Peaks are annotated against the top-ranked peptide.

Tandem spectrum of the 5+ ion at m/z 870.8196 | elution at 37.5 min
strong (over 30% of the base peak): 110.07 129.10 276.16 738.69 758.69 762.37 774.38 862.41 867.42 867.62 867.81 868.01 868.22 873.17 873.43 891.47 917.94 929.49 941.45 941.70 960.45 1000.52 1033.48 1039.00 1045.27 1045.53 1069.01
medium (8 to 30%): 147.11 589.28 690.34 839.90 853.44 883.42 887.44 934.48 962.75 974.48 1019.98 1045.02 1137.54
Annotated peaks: 147.11 (y1 +K); 276.16 (y2 +E); 589.28 (y5 +PSE); 862.41 (y7 +WS); 1033.48 (y17^2); 1069.01 (y18^2 +A); 1137.54 (y19^2 +H); 758.69 (y19^3); 774.38 (b14^2); 839.90 (b15^2 +M); 917.94 (b17^2 +VG); 974.48 (b18^2 +L); 1039.00 (b19^2 +E); 738.69 (b20^3 +H); 762.37 (b21^3 +A); 129.10 (y1-18); 867.42 (precursor-17^5); 110.07 (immonium H); 867.62 (precursor-17^5 iso1); 867.81 (precursor-17^5 iso2); 868.01 (precursor-17^5 iso3)
Suggested sequence: RETASFEALRPSSDMVGLEHAFNLATRENEEWSPSEEK (fairly high)
Mods: none
Molecular formula: C186H285N53O66S
Calculated mass: 4349.0295 Da
Precursor error: +7.4 ppm
Explained intensity: 63%
Species: Akkermansia muciniphila
Measured neutral mass: 4349.062 Da
Residues the ladder does not order: R1-D14, V16-G17, F22-E31, W32-S33, P34-E36

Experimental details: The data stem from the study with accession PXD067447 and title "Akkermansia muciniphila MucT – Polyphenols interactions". Derived from Akkermansia muciniphila ATCC BAA-835. Sample details: strain: MucT (ATCC BAA-835); material: cells; medium: basal medium; treatment: vehicle control; time: 21 h. The proteins were cleaved with trypsin. Which instrument and fragmentation? Orbitrap Exploris 480 and HCD.